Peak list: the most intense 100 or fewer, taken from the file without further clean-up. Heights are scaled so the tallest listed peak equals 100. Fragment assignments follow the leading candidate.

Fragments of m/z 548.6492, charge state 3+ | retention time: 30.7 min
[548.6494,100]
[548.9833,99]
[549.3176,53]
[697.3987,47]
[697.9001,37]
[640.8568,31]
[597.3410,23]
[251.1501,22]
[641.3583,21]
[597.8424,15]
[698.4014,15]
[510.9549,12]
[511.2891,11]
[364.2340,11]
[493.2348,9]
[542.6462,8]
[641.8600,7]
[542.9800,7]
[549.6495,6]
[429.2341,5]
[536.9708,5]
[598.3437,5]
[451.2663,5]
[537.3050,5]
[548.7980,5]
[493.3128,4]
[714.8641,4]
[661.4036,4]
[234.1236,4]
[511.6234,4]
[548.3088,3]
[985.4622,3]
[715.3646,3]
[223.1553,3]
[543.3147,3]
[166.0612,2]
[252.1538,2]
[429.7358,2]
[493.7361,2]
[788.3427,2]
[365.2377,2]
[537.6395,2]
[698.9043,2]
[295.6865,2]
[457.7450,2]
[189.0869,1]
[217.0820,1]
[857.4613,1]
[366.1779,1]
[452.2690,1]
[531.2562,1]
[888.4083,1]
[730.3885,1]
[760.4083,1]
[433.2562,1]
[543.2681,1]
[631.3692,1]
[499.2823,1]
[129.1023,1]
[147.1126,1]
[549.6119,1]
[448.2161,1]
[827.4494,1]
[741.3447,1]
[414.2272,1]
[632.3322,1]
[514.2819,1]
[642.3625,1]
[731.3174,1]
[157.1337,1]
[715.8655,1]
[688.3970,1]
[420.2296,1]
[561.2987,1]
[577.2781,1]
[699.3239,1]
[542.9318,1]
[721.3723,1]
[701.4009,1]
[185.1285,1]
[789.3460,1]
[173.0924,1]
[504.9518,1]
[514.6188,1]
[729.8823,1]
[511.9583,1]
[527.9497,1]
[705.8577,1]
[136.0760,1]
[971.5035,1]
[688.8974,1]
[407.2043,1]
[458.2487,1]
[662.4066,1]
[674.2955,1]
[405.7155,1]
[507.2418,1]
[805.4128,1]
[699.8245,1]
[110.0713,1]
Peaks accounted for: 730.3885 y7, 827.4494 y8, 414.2272 y8++, 499.2823 y10++, 597.3410 y12++, 640.8568 y13++, 697.3987 y14++, 510.9549 y15+++, 251.1501 b2, 364.2340 b3, 451.2663 b4, 405.7155 y8-NH3++, 688.3970 y14-H2O++, 433.2562 b4-H2O, 223.1553 a2, 542.6462 precursor-H2O+++, 548.6494 precursor+++, 110.0713 immonium H, 252.1538 b2 isotope, 365.2377 b3 isotope, 452.2690 b4 isotope, 511.2891 y15+++ isotope, 511.6234 y15+++ 2nd isotope, 511.9583 y15+++ 3rd isotope, 542.9800 precursor-H2O+++ isotope, 543.3147 precursor-H2O+++ 2nd isotope, 548.9833 precursor+++ isotope, 549.3176 precursor+++ 2nd isotope, 549.6495 precursor+++ 3rd isotope, 597.8424 y12++ isotope, 598.3437 y12++ 2nd isotope, 641.3583 y13++ isotope, 641.8600 y13++ 2nd isotope, 642.3625 y13++ 3rd isotope, 688.8974 y14-H2O++ isotope, 697.9001 y14++ isotope, 698.4014 y14++ 2nd isotope, 698.9043 y14++ 3rd isotope
Assignment: LHLSPVGIPGSARPSR, 90%
PTMs: none; Monoisotopic mass: 1642.9267 Da; Precursor mass error: -0.6 ppm; Matched intensity: 84%; Observed mass: 1642.926 Da

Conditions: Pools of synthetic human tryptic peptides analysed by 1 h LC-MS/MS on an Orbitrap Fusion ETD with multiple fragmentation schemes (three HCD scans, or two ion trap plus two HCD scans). Sample details: run type: standard. Fragmentation technique: HCD. These are synthetic peptides, not a digest.